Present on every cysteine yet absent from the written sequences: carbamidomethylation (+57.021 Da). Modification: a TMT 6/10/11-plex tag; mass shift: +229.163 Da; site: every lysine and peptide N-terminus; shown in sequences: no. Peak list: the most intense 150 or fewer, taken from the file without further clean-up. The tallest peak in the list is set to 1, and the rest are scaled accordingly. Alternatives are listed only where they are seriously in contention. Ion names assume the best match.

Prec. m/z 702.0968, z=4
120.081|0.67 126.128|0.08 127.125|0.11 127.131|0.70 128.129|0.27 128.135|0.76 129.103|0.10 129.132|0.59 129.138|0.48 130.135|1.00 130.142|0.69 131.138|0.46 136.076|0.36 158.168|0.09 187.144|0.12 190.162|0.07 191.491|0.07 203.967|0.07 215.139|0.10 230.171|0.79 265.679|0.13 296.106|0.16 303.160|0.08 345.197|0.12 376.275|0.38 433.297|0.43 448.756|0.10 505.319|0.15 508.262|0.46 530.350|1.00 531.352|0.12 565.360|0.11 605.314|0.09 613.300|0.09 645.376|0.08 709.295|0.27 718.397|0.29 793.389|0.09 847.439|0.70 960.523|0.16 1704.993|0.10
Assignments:
120.08	Imm-F
126.13	reporter ion
127.13	reporter ion
127.13	reporter ion
128.13	reporter ion
128.14	reporter ion
129.13	reporter ion
129.14	reporter ion
130.14	reporter ion
130.14	reporter ion
131.14	reporter ion
136.08	Imm-Y
230.17	intact tag
265.68	y(3)++
345.20	b(1)
376.28	y(1)
433.30	y(2)
508.26	b(2)
530.35	y(3)
531.35	y(3) M+1
605.31	b(3)
645.38	y(4)
718.40	b(4)
847.44	b(5)
960.52	b(6)
Call: DYPLELFMSQCYGNVNDPGK [firm, 99%]
Elemental formula: C119[13C]8H191N27[15N]2O38S2; Monoisotopic mass: 2804.3555 Da; Mass error: +0.9 ppm; Protein match: 2-oxoisovalerate dehydrogenase subunit alpha, mitochondrial (Bckdha, P50136); Location: 165-184; Organism: Mus musculus; Precursor neutral mass: 2804.358 Da

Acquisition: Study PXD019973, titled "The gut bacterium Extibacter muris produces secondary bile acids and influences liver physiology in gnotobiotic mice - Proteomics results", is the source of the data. The sample analysed here came from Mus musculus. Recorded for this sample: material: liver. For digestion, trypsin was used. Mass spectrometer used: Q Exactive HF.